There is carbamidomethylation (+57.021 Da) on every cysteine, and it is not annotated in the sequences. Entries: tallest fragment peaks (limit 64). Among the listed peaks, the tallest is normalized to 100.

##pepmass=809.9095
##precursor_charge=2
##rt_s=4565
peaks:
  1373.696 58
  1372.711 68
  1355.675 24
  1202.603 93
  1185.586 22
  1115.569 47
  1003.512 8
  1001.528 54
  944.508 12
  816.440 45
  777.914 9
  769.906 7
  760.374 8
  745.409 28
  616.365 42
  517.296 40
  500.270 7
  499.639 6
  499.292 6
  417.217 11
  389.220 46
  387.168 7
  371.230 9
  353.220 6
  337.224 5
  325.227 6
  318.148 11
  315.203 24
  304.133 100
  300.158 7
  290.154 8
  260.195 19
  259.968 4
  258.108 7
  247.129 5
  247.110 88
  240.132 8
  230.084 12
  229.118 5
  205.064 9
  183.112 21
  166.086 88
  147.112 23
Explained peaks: {"147.112": "y(1)", "260.195": "y(2)", "517.296": "y(4)", "616.365": "y(5)", "745.409": "y(6)", "816.440": "y(7)", "944.508": "y(8)", "1001.528": "y(9)", "1115.569": "y(10)", "1202.603": "y(11)", "1372.711": "y(13)", "760.374": "y(14) 2+", "247.110": "b(2)", "304.133": "b(3)", "417.217": "b(4)", "371.230": "y(3)-H2O", "499.292": "y(4)-H2O", "500.270": "y(4)-NH3", "1185.586": "y(11)-NH3", "1355.675": "y(13)-NH3", "183.112": "b(2)-CH4SO", "240.132": "b(3)-CH4SO", "353.220": "b(4)-CH4SO", "389.220": "a(4)", "777.914": "precursor-CH4SO 2+", "205.064": "int(M[+15.9949]G)", "229.118": "int(EV)", "258.108": "int(QE)", "300.158": "int(AEV)", "318.148": "int(M[+15.9949]GL)"}
Candidate sequences:
#1 VM[+15.9949]GLSNGQAEVQELK, very high
PTMs: oxidation on M2
Elemental formula: C67H115N19O25S
Share of listed intensity explained: 79%
Cleavages seen: 13 of 14
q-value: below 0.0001
Taxon: Bdellovibrio bacteriovorus
Measured neutral mass: 1617.804 Da

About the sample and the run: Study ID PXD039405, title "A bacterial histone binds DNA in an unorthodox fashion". Recorded for this sample: organism: Bdellovibrio bacteriovorus; material: cells; extract: whole cell extract; method: Q Exactive, HCD, 120 min gradient. Proteins were digested with trypsin. How were the ions fragmented? By HCD.